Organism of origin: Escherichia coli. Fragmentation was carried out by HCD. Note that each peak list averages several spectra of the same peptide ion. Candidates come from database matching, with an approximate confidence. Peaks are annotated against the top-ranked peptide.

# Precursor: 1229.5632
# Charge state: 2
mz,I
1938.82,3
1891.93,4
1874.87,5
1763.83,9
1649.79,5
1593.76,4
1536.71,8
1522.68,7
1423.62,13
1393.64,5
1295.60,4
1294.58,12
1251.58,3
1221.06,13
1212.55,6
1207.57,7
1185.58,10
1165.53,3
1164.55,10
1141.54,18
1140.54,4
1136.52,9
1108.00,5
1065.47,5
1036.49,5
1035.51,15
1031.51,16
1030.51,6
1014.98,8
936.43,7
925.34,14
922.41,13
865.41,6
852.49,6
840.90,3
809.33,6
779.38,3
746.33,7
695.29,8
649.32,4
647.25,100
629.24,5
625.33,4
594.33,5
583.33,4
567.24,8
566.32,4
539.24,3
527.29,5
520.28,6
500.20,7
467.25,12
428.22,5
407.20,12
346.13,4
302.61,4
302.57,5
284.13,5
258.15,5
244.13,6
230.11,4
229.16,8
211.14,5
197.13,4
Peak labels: y3 +MEK at 407.20, y4 +L at 520.28, y5 +E at 649.32, y7 +SE at 865.41, y8 +A at 936.43, y9 +E at 1065.47, y10 +A at 1136.52, y11 +A at 1207.57, y12 +S at 1294.58, y13 +E at 1423.62, y14 +I at 1536.71, y15 +L at 1649.79, y16 +N at 1763.83, y17 +Q at 1891.93, y18++ +H at 1014.98, y19++ +W at 1108.00, b4 at 567.24, b5 +Q at 695.29, b6 +N at 809.33, b7 +L at 922.41, b8 +I at 1035.51, b9 +E at 1164.55, b10 +S at 1251.58, b12 +AA at 1393.64, b13 +E at 1522.68, b14 +A at 1593.76, b15++ +S at 840.90, b17 +EE at 1938.82, y2-H2O at 258.15, y17-NH3 at 1874.87, a4 at 539.24, precursor-NH3++ at 1221.06, int(SAA) at 230.11, int(SEE) at 346.13, b9 13C at 1165.53, y12 13C at 1295.60
Peptide: NEWHQNLIESAAEASEELMEK (confident, 99%)
Modifications: none
Elemental formula: C104H160N28O39S
Share of listed intensity explained: 47%
Cleavages seen: 17 of 20
Protein's organism: Escherichia coli
Order taken from the database: N1-E2, M19-K21